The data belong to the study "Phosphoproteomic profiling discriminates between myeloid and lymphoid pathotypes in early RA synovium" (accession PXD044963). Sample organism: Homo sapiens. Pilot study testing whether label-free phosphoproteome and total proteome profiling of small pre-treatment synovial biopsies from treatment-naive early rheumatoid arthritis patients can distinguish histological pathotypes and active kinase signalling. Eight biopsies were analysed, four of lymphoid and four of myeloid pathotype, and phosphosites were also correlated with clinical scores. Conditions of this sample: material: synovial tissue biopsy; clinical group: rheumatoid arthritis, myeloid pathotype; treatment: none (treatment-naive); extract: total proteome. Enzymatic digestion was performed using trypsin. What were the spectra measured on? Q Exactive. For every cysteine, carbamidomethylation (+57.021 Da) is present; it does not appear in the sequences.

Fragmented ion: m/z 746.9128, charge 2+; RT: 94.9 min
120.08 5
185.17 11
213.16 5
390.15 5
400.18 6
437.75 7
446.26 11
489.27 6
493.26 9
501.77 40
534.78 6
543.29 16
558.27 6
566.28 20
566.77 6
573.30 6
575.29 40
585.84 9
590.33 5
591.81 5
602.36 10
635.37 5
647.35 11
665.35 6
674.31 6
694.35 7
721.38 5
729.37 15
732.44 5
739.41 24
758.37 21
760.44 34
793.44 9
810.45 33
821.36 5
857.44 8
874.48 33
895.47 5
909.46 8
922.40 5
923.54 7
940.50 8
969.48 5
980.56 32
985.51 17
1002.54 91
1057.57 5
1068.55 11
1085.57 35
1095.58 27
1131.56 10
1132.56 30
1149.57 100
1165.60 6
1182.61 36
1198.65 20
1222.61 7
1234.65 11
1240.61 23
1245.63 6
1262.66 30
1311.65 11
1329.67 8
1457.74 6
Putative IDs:
1. KVTFNGLNQM[Oxidation]IVI (prob. 99%)
Elemental formula: C67H113N17O19S; Monoisotopic mass: 1491.8119 Da; Error: -0.6 ppm; Backbone bonds with an ion: 7 of 12; Source protein: Decorin (DCN, P07585); Position in protein: 167-179; Residues the ladder does not order: K1-N5, V12-I13
Fragment assignments:
b5	590.33
b6	647.35
b7	760.44
b8	874.48
b8++	437.75
b9	1002.54
b9++	501.77
b10	1149.57
b10++	575.29
b11	1262.66
y2-H2O	213.16
b5-NH3	573.30
b9-NH3	985.51
b9-NH3++	493.26
b10-CH4SO	1085.57
b10-H2O	1131.56
b10-NH3	1132.56
b10-H2O++	566.28
b11-NH3	1245.63
a7	732.44
internal NQM[Oxidation]	390.15
immonium F	120.08